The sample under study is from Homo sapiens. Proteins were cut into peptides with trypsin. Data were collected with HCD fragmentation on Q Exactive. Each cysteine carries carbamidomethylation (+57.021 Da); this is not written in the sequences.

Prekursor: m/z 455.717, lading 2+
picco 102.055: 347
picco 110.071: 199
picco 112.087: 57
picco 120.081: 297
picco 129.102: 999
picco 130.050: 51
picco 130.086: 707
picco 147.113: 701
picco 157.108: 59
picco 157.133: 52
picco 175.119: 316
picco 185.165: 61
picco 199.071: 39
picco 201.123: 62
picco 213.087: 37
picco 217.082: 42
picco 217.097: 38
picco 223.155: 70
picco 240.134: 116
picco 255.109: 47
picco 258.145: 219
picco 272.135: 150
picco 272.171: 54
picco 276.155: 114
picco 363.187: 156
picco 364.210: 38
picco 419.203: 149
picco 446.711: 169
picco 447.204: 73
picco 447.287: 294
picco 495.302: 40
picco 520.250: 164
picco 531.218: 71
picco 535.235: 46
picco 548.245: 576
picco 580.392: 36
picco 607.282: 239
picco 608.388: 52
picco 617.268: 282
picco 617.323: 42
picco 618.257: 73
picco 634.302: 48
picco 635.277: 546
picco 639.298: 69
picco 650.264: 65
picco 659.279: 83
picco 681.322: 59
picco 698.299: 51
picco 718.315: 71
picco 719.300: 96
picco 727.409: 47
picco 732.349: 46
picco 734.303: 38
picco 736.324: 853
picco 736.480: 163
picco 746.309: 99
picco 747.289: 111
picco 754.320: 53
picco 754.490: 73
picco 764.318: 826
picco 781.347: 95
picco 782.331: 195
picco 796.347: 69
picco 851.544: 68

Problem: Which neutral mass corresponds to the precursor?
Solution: It is 909.419 Da, since (m/z − 1.00728) × 2 gives that value.

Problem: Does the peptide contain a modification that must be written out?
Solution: No, there is none to report.

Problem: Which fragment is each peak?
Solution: 147.11 (y1), 276.16 (y2), 363.19 (y3), 639.30 (y5), 754.32 (y6), 272.14 (b2), 419.20 (b3), 548.25 (b4), 635.28 (b5), 764.32 (b6), 129.10 (y1-H2O), 130.09 (y1-NH3), 258.15 (y2-H2O), 255.11 (b2-NH3), 531.22 (b4-NH3), 617.27 (b5-H2O), 746.31 (b6-H2O), 747.29 (b6-NH3), 520.25 (a4), 607.28 (a5), 736.32 (a6), 446.71 (parent-H2O^2+), 447.20 (parent-NH3^2+), 199.07 (internal-ES-H2O), 217.08 (internal-ES), 102.06 (imm(E)), 112.09 (imm(R-NH3)), 120.08 (imm(F))

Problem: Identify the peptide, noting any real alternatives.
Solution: RDFESEK
Conf.: secure